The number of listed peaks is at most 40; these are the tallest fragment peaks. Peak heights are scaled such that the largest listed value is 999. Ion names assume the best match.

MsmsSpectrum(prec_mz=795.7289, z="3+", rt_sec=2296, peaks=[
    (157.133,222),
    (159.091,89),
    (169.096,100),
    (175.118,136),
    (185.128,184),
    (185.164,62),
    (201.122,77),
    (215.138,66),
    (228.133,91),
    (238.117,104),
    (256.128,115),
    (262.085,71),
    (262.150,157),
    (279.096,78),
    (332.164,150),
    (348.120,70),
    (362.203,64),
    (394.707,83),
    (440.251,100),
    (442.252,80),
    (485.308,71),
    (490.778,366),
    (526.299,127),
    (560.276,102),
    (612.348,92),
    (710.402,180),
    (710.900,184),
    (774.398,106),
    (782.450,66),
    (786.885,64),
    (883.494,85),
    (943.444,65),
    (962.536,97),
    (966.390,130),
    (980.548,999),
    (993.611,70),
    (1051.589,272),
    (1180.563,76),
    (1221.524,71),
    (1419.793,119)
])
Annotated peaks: 362.203 [y(4)] | 612.348 [y(6)] | 782.450 [y(8)] | 883.494 [y(9)] | 442.252 [y(9)^2+] | 980.548 [y(10)] | 490.778 [y(10)^2+] | 1051.589 [y(11)] | 526.299 [y(11)^2+] | 1419.793 [y(15)] | 710.402 [y(15)^2+] | 185.128 [b(2)] | 332.164 [b(3)] | 966.390 [b(8)] | 1221.524 [b(11)] | 962.536 [y(10)-H2O] | 157.133 [a(2)] | 774.398 [parent-CH4SO^3+] | 169.096 [int(AP)] | 215.138 [int(TL)] | 228.133 [int(LGG)] | 238.117 [int(PGT-H2O)] | 256.128 [int(PGT)] | 262.085 [int(M[+15.9949]N)] | 440.251 [int(PGTLA)] | 710.900 [y(15)^2+ isotope]
Shortlist:
#1 AIM[+15.9949]NDFEEPGTLAPTGLHLGGTK | strong
Mods: oxidation on M3; Molecular formula: C104H165N27O35S; Monoisotopic mass: 2384.1682 Da; Bond coverage: 10 of 22; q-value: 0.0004; Observed mass: 2384.165 Da; Residues the ladder does not order: A1-I2, N4-E8, P9-T11, G16-L17, H18-L19, G20-K23

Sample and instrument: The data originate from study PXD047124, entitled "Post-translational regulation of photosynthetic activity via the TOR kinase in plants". Source species: Nicotiana benthamiana. Digestion protease: trypsin. The instrument in this experiment was Q Exactive; ions were fragmented by HCD.